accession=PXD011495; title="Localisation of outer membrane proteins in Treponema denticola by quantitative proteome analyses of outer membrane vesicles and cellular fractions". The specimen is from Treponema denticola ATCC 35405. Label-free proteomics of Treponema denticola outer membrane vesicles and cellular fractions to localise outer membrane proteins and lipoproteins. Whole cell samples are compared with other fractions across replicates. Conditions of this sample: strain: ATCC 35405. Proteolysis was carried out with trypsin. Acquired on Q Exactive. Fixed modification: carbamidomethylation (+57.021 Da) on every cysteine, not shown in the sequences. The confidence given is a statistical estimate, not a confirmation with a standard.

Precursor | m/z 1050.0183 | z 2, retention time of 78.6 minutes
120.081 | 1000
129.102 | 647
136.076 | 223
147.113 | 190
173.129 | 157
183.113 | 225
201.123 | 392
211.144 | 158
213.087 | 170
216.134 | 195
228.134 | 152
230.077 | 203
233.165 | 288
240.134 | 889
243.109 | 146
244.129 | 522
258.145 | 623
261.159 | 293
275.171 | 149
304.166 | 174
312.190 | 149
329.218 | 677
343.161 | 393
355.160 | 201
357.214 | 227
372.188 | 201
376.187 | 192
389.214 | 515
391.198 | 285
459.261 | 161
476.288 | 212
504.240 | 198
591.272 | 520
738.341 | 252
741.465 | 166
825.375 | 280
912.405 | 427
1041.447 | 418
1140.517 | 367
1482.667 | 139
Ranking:
* LSGVFLDNLVESSFSDNQK, 99%
Mods: none
Theoretical neutral mass: 2098.0219 Da
Explained intensity: 87%
Protein's organism: Treponema denticola
Precursor neutral mass: 2098.022 Da
Order not shown by the fragments: L1-S2, F5-L6, D7-L9
Identified fragments:
120.081 | 1000 imm F
129.102 | 647 y1-H2O
136.076 | 223 n/a
147.113 | 190 y1
173.129 | 157 a2
183.113 | 225 b2-H2O
201.123 | 392 b2
211.144 | 158 n/a
213.087 | 170 n/a
216.134 | 195 n/a
228.134 | 152 int NL
230.077 | 203 int DN
233.165 | 288 int FL-CO
240.134 | 889 b3-H2O
243.109 | 146 int NQ
244.129 | 522 int SGV
258.145 | 623 b3
261.159 | 293 int FL
275.171 | 149 y2
304.166 | 174 int GVF
312.190 | 149 n/a
329.218 | 677 a4
343.161 | 393 int LDN
355.160 | 201 n/a
357.214 | 227 b4
372.188 | 201 y3-NH3
376.187 | 192 int FLD
389.214 | 515 y3
391.198 | 285 int SGVF
459.261 | 161 n/a
476.288 | 212 n/a
504.240 | 198 y4
591.272 | 520 y5
738.341 | 252 y6
741.465 | 166 n/a
825.375 | 280 y7
912.405 | 427 y8
1041.447 | 418 y9
1140.517 | 367 y10
1482.667 | 139 y13